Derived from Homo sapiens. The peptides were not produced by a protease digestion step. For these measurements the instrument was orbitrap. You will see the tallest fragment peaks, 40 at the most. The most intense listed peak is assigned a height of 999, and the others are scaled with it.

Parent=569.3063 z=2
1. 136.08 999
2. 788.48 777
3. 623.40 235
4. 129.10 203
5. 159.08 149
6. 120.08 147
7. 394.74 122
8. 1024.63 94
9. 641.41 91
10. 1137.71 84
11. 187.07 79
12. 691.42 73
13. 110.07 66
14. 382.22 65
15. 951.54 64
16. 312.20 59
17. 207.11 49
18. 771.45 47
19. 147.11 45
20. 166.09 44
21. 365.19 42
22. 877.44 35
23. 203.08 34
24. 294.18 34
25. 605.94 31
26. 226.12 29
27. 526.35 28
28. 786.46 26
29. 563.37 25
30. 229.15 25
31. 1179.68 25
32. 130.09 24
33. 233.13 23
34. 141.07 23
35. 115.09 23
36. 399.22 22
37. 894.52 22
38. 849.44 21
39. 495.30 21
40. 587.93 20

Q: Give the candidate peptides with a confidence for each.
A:
* DAYPQRIKF	99%

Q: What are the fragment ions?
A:
- 120.08: imm F
- 136.08: imm Y
- 159.08: a(2)
- 166.09: y(1)
- 187.07: b(2)
- 226.12: int. PQ
- 294.18: y(2)
- 382.22: int. PQR
- 394.74: y(6)^2+
- 495.30: int. PQRI
- 526.35: int. QRIK
- 563.37: y(4)
- 623.40: int. PQRIK
- 691.42: y(5)
- 771.45: y(6)-17
- 788.48: y(6)
- 951.54: y(7)

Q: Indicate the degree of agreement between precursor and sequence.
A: That is an error of +0.2 ppm, since the calculated m/z is 569.3062.

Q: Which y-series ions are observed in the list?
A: y1, y2, y4, y5, y6 and y7.